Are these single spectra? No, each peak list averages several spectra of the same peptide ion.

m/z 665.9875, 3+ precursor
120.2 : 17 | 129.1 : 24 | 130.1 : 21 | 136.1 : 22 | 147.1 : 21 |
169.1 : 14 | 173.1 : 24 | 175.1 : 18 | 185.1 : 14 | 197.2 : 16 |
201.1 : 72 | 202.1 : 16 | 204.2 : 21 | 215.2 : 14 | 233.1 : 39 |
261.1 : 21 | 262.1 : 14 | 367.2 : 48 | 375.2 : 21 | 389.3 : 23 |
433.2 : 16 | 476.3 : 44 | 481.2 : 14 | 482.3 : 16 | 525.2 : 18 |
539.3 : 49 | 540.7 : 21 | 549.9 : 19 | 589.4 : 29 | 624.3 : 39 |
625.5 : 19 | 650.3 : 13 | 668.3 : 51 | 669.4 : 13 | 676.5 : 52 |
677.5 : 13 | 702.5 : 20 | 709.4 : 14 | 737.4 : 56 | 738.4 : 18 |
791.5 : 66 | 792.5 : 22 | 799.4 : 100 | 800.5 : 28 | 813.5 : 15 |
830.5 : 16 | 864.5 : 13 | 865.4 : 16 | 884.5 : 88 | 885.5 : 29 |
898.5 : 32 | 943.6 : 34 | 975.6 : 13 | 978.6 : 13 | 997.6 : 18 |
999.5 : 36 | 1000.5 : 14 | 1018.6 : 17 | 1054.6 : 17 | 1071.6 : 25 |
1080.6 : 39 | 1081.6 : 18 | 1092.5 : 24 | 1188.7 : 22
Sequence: ADNSHVLFITVMEGDYGK
Match probability: 99%
Modifications: none | Elemental formula: C88H134N22O29S | Monoisotopic mass: 1994.9408 Da | Bond coverage: 13 of 17 | Stretches of unproven order: A1-H5
Fragment ions: y_1 +K (147.1) | y_2 +G (204.2) | y_3 +Y (367.2) | y_4 +D (482.3) | y_5 +G (539.3) | y_6 +E (668.3) | y_7 +M (799.4) | y_8 +V (898.5) | y_9 +T (999.5) | b_5 (525.2) | b_6 +V (624.3) | b_7 +L (737.4) | b_8 +F (884.5) | b_9 +I (997.6) | b_10++ +T (549.9) | y_1-H2O (129.1) | y_6-H2O (650.3) | b_2-H2O (169.1) | b_10-H2O (1080.6) | a_7 (709.4) | Imm-F (120.2) | Imm-Y (136.1) | b_6 iso1 (625.5) | y_6 iso1 (669.4) | b_7 iso1 (738.4) | y_7 iso1 (800.5) | b_8 iso1 (885.5) | y_9 iso1 (1000.5) | b_10-H2O iso1 (1081.6)

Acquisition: Source organism: Zea mays. Fragmentation: HCD. Expect fragment mass errors of up to 0.5 m/z.